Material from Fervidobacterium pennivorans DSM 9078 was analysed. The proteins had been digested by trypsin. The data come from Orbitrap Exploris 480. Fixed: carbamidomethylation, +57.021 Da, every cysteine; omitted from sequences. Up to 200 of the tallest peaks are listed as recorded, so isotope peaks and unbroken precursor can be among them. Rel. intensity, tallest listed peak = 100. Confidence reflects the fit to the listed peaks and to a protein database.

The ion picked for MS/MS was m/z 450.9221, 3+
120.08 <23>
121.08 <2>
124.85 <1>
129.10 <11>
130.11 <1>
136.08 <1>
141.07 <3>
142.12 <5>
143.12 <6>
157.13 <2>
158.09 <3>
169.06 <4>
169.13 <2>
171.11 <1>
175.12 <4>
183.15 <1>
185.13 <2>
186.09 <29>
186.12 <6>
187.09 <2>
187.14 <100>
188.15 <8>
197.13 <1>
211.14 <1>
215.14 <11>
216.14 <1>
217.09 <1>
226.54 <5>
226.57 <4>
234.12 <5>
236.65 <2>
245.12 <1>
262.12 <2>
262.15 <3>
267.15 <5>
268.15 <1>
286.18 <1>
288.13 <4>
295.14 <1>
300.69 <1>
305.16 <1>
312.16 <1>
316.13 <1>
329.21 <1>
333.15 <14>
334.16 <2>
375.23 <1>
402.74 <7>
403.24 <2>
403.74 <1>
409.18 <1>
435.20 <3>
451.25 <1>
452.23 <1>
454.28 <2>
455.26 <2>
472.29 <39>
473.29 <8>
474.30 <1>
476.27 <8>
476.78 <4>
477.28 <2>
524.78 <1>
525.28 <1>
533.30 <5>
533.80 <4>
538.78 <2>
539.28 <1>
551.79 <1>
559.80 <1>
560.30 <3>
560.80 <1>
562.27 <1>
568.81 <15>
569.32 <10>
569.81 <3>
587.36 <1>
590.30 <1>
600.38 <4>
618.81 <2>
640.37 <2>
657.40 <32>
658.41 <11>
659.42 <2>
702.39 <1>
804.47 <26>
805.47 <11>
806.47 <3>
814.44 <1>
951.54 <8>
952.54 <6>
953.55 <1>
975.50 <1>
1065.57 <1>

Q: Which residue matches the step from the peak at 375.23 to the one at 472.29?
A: The gap is 97.06, which matches proline (P), residue mass 97.05.

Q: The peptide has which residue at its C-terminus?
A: Residue: arginine (R).

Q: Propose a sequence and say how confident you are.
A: TIANFFGKPISR [0.99]

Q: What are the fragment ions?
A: 175.12 -> y1 | 262.15 -> y2 | 375.23 -> y3 | 472.29 -> y4 | 236.65 -> y4++ | 600.38 -> y5 | 300.69 -> y5++ | 657.40 -> y6 | 329.21 -> y6++ | 804.47 -> y7 | 402.74 -> y7++ | 951.54 -> y8 | 476.27 -> y8++ | 1065.57 -> y9 | 533.30 -> y9++ | 568.81 -> y10++ | 215.14 -> b2 | 286.18 -> b3 | 158.09 -> y1-NH3 | 245.12 -> y2-NH3 | 454.28 -> y4-H2O | 455.26 -> y4-NH3 | 640.37 -> y6-NH3 | 524.78 -> y9-NH3++ | 559.80 -> y10-H2O++ | 560.30 -> y10-NH3++ | 197.13 -> b2-H2O | 187.14 -> a2 | 157.13 -> internal-IA-CO | 185.13 -> internal-IA | 186.09 -> internal-AN | 234.12 -> internal-NF-CO | 262.12 -> internal-NF | 267.15 -> internal-FF-CO | 295.14 -> internal-FF | 333.15 -> internal-ANF | 409.18 -> internal-NFF | 120.08 -> immonium F | 121.08 -> immonium F 13C | 187.09 -> internal-AN 13C | 188.15 -> a2 13C | 216.14 -> b2 13C | 268.15 -> internal-FF-CO 13C | 334.16 -> internal-ANF 13C | 403.24 -> y7++ 13C | 403.74 -> y7++ 13C2 | 473.29 -> y4 13C | 474.30 -> y4 13C2 | 476.78 -> y8++ 13C | 477.28 -> y8++ 13C2 | 533.80 -> y9++ 13C | 560.80 -> y10-NH3++ 13C | 569.32 -> y10++ 13C | 569.81 -> y10++ 13C2 | 658.41 -> y6 13C | 805.47 -> y7 13C | 806.47 -> y7 13C2 | 952.54 -> y8 13C | 953.55 -> y8 13C2